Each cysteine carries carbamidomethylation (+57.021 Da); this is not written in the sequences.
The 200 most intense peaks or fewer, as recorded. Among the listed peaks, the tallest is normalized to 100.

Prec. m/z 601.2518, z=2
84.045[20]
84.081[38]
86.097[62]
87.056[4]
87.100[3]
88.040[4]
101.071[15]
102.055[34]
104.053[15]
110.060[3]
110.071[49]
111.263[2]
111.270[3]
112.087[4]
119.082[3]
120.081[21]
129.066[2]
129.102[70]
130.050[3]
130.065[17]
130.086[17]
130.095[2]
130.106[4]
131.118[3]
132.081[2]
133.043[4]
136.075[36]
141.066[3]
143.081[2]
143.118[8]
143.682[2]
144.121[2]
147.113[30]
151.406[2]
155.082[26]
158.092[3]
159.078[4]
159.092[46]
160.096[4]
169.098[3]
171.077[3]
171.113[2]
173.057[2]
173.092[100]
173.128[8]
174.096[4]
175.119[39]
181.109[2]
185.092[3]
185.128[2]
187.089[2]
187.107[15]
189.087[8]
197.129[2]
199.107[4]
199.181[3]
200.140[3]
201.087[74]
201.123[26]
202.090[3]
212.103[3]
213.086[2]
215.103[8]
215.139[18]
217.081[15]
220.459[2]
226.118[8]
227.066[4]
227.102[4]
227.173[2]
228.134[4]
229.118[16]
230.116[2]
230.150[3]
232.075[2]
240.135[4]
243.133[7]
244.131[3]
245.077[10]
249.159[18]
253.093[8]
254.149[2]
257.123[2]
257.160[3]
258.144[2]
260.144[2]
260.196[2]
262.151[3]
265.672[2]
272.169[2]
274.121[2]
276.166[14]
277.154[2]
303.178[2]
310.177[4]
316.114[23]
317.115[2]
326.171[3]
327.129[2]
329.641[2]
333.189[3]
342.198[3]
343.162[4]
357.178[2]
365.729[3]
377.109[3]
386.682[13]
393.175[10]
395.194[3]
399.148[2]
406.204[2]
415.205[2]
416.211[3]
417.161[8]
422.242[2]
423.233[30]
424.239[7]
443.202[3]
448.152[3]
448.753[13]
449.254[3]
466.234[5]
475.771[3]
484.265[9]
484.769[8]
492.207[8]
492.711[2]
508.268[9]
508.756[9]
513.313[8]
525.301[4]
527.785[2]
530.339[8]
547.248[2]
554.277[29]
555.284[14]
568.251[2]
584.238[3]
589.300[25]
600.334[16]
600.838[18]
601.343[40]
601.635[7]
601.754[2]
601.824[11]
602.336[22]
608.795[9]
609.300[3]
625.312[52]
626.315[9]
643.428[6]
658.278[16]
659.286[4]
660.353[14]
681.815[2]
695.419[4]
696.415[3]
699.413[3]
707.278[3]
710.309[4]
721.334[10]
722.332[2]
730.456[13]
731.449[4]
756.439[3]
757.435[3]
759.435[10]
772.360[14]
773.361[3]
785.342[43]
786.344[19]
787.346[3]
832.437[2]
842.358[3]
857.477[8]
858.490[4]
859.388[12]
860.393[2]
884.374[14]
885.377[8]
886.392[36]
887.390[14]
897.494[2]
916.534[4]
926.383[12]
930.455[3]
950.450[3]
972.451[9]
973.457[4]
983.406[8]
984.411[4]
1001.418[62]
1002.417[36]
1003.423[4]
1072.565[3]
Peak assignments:
173.092,a(2)
201.087,b(2)
1001.418,y(8)
625.312,y(5)
785.342,y(6)
175.119,y(1)
886.392,y(7)
1002.417,y(8) isotope
102.055,imm E
423.233,y(3)
554.277,y(4)
316.114,b(3)
120.081,imm F
84.045,imm E-H2O
786.344,y(6) isotope
104.053,imm M
276.166,y(2)
887.390,y(7) isotope
555.284,y(4) isotope
393.175,y(6)^2+
626.315,y(5) isotope
417.161,b(4)
492.207,y(8)-H2O^2+
983.406,y(8)-H2O
424.239,y(3) isotope
1003.423,y(8) 2nd isotope
133.043,imm C(cam)
174.096,a(2) isotope
984.411,y(8)-H2O isotope
88.040,imm D
112.087,imm R-NH3
448.152,internal-DTCA
158.092,y(1)-NH3
787.346,y(6) 2nd isotope
377.109,internal-DTC
202.090,b(2) isotope
399.148,b(4)-H2O
406.204,y(3)-NH3
317.115,b(3) isotope
492.711,y(8)-H2O^2+ isotope
Candidate: AEDTCAMFTR
Chance of being right: 0.99
Monoisotopic mass: 1200.4903 Da
Error: -1.1 ppm
Matched intensity: 38%
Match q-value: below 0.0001
From protein: N-alpha-acetyltransferase 15, NatA auxiliary subunit (NEMVEDRAFT_v1g107042, A7S752)
Residues: 459-468
Protein's organism: Nematostella vectensis
Observed mass: 1200.489 Da

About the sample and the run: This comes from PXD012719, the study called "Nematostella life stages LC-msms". The sample was obtained from Nematostella vectensis. Protease: trypsin. Run on Q Exactive, fragmented with HCD.